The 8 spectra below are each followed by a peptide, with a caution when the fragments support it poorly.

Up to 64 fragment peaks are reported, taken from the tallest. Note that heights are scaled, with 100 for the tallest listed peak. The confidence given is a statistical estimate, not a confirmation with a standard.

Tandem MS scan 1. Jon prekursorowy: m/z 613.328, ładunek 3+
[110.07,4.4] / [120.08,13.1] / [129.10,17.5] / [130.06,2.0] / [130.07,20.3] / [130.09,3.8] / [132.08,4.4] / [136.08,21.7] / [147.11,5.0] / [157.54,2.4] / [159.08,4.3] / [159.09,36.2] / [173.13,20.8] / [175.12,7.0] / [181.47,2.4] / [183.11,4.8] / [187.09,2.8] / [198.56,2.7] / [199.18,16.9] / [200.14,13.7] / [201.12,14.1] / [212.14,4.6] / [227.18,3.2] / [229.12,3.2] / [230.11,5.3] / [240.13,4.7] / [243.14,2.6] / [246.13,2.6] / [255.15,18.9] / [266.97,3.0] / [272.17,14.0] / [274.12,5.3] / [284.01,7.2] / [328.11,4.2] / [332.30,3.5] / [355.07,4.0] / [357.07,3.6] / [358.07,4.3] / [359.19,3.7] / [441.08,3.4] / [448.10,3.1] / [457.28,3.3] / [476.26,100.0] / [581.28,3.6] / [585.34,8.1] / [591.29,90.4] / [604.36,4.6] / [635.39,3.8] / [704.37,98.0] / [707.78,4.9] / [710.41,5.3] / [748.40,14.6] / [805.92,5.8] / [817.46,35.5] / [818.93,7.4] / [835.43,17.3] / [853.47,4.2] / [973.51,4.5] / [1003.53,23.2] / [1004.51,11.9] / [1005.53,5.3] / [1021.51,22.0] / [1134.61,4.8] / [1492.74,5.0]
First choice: KNLTQYSWLLDGFPR [very high, 99%]
Modified residues: none | Calculated monoisotopic mass: 1836.9523 Da | Share of listed intensity explained: 71% | Bonds covered: 10 of 14
What each peak is: 175.12 -> y1+; 272.17 -> y2+; 476.26 -> y4+; 591.29 -> y5+; 704.37 -> y6+; 817.46 -> y7+; 1003.53 -> y8+; 457.28 -> b4+; 585.34 -> b5+; 748.40 -> b6+; 835.43 -> b7+; 1021.51 -> b8+; 255.15 -> y2-NH3+; 199.18 -> int LL-CO; 201.12 -> int LD-CO; 227.18 -> int LL; 229.12 -> int LD; 230.11 -> int TQ; 274.12 -> int SW; 120.08 -> immonium F; 136.08 -> immonium Y; 159.09 -> immonium W

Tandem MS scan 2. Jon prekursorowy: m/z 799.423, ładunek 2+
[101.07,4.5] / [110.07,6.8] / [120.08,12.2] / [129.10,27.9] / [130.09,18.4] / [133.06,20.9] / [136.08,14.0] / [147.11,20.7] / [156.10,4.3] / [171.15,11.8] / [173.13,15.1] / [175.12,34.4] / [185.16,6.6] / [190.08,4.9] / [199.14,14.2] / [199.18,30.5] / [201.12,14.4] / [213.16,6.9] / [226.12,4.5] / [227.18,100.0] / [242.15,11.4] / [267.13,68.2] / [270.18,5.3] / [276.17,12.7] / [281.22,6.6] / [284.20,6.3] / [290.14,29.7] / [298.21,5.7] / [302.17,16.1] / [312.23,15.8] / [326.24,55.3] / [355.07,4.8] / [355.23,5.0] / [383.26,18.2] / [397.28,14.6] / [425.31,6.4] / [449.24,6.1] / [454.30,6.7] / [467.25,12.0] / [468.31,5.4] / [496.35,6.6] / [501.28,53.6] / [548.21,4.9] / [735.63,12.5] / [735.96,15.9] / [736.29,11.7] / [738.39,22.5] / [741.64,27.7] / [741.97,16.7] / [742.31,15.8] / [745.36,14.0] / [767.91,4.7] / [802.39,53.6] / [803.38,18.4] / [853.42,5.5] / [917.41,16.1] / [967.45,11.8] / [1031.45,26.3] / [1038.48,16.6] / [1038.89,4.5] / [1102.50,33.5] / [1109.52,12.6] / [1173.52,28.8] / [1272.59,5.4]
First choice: ILVVAANDGPM(ox)PQTR [very high, 99%]
Modified residues: oxidation on M11 | Calculated monoisotopic mass: 1596.8294 Da | Share of listed intensity explained: 55% | Bonds covered: 11 of 14
What each peak is: 175.12 -> y1+; 276.17 -> y2+; 501.28 -> y4+; 745.36 -> y6+; 802.39 -> y7+; 917.41 -> y8+; 1031.45 -> y9+; 1102.50 -> y10+; 1173.52 -> y11+; 1272.59 -> y12+; 227.18 -> b2+; 326.24 -> b3+; 425.31 -> b4+; 496.35 -> b5+; 738.39 -> y7-CH4SO+; 853.42 -> y8-CH4SO+; 967.45 -> y9-CH4SO+; 1109.52 -> y11-CH4SO+; 199.18 -> a2+; 171.15 -> int VV-CO; 185.16 -> int LV-CO; 199.14 -> int VV; 213.16 -> int LV; 242.15 -> int VAA; 270.18 -> int VVA; 312.23 -> int LVV; 383.26 -> int LVVA; 101.07 -> immonium Q

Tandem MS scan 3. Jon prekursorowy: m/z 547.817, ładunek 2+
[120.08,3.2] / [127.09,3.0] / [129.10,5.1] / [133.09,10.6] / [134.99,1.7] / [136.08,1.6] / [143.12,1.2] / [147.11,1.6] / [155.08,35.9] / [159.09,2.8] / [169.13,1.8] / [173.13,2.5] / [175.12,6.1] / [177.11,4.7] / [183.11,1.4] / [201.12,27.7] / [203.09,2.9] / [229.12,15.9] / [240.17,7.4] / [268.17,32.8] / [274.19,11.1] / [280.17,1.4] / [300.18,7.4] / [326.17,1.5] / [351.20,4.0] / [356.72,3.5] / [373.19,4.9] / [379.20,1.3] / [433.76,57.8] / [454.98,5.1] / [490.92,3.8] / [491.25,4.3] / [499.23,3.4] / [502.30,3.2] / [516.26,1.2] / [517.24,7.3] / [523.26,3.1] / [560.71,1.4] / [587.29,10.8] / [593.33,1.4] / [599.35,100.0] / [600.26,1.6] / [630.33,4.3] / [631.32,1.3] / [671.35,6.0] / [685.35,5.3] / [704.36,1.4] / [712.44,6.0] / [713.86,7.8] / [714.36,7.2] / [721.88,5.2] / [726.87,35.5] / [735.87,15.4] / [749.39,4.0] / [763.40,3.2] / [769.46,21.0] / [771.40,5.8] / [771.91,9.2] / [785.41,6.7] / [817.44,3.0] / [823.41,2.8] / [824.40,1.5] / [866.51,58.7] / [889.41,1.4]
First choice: VEPGLPVEVR [very high, 99%]
Modified residues: none | Calculated monoisotopic mass: 1093.6132 Da | Share of listed intensity explained: 63% | Bonds covered: 7 of 9
What each peak is: 175.12 -> y1+; 274.19 -> y2+; 502.30 -> y4+; 599.35 -> y5+; 300.18 -> y5++; 712.44 -> y6+; 356.72 -> y6++; 769.46 -> y7+; 866.51 -> y8+; 433.76 -> y8++; 229.12 -> b2+; 326.17 -> b3+; 593.33 -> b6+; 201.12 -> a2+; 127.09 -> int PG-CO; 155.08 -> int PG; 268.17 -> int PGL

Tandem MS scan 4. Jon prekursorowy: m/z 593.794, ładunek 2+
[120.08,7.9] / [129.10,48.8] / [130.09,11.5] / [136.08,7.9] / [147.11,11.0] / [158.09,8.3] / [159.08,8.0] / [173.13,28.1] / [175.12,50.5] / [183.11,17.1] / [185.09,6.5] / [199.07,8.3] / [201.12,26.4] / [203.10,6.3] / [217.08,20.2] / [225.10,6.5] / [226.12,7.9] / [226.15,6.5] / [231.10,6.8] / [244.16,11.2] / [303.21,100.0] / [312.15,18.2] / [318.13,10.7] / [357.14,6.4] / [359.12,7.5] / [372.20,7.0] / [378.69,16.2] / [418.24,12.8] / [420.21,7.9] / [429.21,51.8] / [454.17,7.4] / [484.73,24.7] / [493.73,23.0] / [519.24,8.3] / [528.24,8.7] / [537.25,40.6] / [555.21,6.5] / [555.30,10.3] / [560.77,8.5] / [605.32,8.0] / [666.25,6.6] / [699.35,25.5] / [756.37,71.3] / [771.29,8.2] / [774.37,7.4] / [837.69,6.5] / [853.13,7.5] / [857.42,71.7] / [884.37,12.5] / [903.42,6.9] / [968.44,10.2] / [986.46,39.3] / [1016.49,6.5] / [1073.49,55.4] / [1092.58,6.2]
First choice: ISETGGSHDKR [very high, 99%]
Modified residues: none | Calculated monoisotopic mass: 1185.5738 Da | Share of listed intensity explained: 77% | Bonds covered: 9 of 10
What each peak is: 175.12 -> y1+; 303.21 -> y2+; 418.24 -> y3+; 555.30 -> y4+; 699.35 -> y6+; 756.37 -> y7+; 378.69 -> y7++; 857.42 -> y8+; 429.21 -> y8++; 986.46 -> y9+; 493.73 -> y9++; 1073.49 -> y10+; 537.25 -> y10++; 201.12 -> b2+; 884.37 -> b9+; 158.09 -> y1-NH3+; 420.21 -> y8-H2O++; 968.44 -> y9-H2O+; 484.73 -> y9-H2O++; 528.24 -> y10-H2O++; 183.11 -> b2-H2O+; 312.15 -> b3-H2O+; 173.13 -> a2+; 159.08 -> int TG; 199.07 -> int SE-H2O; 203.10 -> int ET-CO; 217.08 -> int SE; 225.10 -> int SH; 231.10 -> int ET; 318.13 -> int SET

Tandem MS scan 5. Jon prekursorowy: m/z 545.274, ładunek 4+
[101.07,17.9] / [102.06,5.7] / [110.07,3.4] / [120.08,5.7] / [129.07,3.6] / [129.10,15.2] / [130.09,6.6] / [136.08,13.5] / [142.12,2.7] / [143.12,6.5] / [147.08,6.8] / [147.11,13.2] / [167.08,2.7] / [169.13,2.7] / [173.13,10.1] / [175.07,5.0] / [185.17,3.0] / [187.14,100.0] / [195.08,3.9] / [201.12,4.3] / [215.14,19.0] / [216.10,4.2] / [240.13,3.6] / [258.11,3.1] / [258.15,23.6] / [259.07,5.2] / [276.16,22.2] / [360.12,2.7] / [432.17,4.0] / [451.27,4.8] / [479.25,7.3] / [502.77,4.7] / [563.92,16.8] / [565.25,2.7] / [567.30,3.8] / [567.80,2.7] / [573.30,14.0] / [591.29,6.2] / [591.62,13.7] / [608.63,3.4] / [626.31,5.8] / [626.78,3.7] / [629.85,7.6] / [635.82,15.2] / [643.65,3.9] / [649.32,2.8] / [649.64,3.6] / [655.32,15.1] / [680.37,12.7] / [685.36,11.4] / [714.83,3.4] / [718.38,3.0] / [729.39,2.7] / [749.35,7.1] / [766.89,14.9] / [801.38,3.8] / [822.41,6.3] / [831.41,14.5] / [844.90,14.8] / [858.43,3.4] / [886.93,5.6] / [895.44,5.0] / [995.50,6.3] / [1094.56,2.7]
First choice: TLSSQEYVHELRSGISDEK [very high, 99%]
Modified residues: none | Calculated monoisotopic mass: 2177.0600 Da | Share of listed intensity explained: 67% | Bonds covered: 12 of 18
What each peak is: 147.11 -> y1+; 276.16 -> y2+; 591.29 -> y5+; 502.77 -> y9++; 567.30 -> y10++; 635.82 -> y11++; 685.36 -> y12++; 766.89 -> y13++; 831.41 -> y14++; 895.44 -> y15++; 626.31 -> y16+++; 655.32 -> y17+++; 215.14 -> b2+; 129.10 -> y1-H2O+; 130.09 -> y1-NH3+; 258.15 -> y2-H2O+; 822.41 -> y14-H2O++; 886.93 -> y15-NH3++; 187.14 -> a2+; 147.08 -> int SS-CO; 173.13 -> int LS-CO; 175.07 -> int SS; 201.12 -> int LS; 216.10 -> int SQ; 258.11 -> int QE; 432.17 -> int SSQE; 101.07 -> immonium Q; 102.06 -> immonium E; 110.07 -> immonium H; 136.08 -> immonium Y

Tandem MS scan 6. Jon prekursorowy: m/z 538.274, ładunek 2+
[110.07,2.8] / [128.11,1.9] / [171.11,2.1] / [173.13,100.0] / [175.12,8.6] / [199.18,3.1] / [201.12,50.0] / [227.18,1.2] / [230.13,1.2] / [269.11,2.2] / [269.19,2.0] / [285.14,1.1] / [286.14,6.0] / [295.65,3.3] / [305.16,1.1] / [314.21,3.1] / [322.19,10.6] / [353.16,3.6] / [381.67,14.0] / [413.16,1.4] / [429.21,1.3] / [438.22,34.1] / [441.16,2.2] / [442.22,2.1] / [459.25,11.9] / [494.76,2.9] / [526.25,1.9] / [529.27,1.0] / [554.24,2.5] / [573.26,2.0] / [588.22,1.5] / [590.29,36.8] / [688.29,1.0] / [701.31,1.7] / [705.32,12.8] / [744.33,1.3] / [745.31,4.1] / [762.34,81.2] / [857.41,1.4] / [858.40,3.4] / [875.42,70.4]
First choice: SLLGDMHFR [very high, 99%]
Modified residues: none | Calculated monoisotopic mass: 1074.5280 Da | Share of listed intensity explained: 97% | Bonds covered: 8 of 8
What each peak is: 175.12 -> y1+; 322.19 -> y2+; 459.25 -> y3+; 590.29 -> y4+; 295.65 -> y4++; 705.32 -> y5+; 353.16 -> y5++; 762.34 -> y6+; 381.67 -> y6++; 875.42 -> y7+; 438.22 -> y7++; 494.76 -> y8++; 201.12 -> b2+; 314.21 -> b3+; 305.16 -> y2-NH3+; 442.22 -> y3-NH3+; 573.26 -> y4-NH3+; 688.29 -> y5-NH3+; 744.33 -> y6-H2O+; 745.31 -> y6-NH3+; 857.41 -> y7-H2O+; 858.40 -> y7-NH3+; 429.21 -> y7-H2O++; 173.13 -> a2+; 529.27 -> parent-H2O++; 171.11 -> int LG; 199.18 -> int LL-CO; 227.18 -> int LL; 269.11 -> int MH; 285.14 -> int HF; 286.14 -> int LGD; 441.16 -> int GDMH; 110.07 -> immonium H

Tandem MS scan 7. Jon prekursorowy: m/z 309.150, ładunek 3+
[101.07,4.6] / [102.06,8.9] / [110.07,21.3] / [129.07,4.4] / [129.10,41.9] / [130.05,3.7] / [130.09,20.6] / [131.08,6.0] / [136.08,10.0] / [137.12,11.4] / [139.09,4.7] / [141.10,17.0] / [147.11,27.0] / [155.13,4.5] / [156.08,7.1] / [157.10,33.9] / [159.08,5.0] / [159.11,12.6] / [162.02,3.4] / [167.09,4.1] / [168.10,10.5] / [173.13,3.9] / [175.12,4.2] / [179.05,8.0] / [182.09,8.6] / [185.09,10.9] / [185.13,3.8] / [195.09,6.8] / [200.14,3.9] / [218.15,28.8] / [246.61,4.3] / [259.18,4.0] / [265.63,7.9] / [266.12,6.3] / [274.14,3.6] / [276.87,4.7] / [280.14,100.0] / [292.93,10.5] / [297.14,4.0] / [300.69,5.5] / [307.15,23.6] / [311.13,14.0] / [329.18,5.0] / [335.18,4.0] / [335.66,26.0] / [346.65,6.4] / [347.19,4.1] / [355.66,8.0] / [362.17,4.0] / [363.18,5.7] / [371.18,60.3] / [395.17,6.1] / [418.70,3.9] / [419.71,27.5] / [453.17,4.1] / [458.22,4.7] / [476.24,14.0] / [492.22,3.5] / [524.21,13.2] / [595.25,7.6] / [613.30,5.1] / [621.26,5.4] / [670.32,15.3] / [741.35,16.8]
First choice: SPAGHEEAK [very high, 99%]
Modified residues: none | Calculated monoisotopic mass: 924.4301 Da | Share of listed intensity explained: 71% | Bonds covered: 8 of 8
What each peak is: 147.11 -> y1+; 218.15 -> y2+; 347.19 -> y3+; 476.24 -> y4+; 613.30 -> y5+; 307.15 -> y5++; 670.32 -> y6+; 335.66 -> y6++; 741.35 -> y7+; 371.18 -> y7++; 419.71 -> y8++; 280.14 -> y8+++; 185.09 -> b2+; 129.10 -> y1-H2O+; 130.09 -> y1-NH3+; 200.14 -> y2-H2O+; 329.18 -> y3-H2O+; 458.22 -> y4-H2O+; 362.17 -> y7-H2O++; 157.10 -> a2+; 101.07 -> int AG-CO; 129.07 -> int AG; 167.09 -> int GH-CO; 195.09 -> int GH; 266.12 -> int AGH; 363.18 -> int PAGH; 395.17 -> int AGHE; 453.17 -> int GHEE; 492.22 -> int PAGHE; 621.26 -> int PAGHEE; 102.06 -> immonium E; 110.07 -> immonium H

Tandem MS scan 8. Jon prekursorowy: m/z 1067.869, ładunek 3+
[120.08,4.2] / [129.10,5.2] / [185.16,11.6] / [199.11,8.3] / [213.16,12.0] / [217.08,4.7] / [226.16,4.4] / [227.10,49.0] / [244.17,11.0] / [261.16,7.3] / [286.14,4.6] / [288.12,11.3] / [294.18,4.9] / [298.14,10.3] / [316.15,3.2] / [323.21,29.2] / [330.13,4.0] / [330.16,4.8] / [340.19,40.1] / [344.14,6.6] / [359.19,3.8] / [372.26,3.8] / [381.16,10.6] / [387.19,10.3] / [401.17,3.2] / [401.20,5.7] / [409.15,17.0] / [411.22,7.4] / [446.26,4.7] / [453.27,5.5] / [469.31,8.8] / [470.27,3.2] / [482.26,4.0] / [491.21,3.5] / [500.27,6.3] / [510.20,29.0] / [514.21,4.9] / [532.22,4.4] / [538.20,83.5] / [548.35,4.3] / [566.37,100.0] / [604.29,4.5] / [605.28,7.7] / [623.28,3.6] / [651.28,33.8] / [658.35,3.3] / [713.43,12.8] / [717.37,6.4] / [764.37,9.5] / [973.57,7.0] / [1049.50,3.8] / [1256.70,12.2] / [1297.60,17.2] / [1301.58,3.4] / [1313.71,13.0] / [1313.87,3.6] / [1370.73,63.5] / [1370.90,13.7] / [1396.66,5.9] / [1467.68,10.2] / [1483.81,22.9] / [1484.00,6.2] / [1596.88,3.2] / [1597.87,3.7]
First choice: (carb)-SKYGPPC(cam)PSC(cam)PAPEFLGGPSVFLFPPKPK [low, 60%]
What each peak is: 244.17 -> y2+; 372.26 -> y3+; 469.31 -> y4+; 566.37 -> y5+; 713.43 -> y6+; 129.10 -> y1-H2O+; 226.16 -> y2-H2O+; 120.08 -> immonium F

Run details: Organism: Homo sapiens. MS/MS fragmentation: HCD.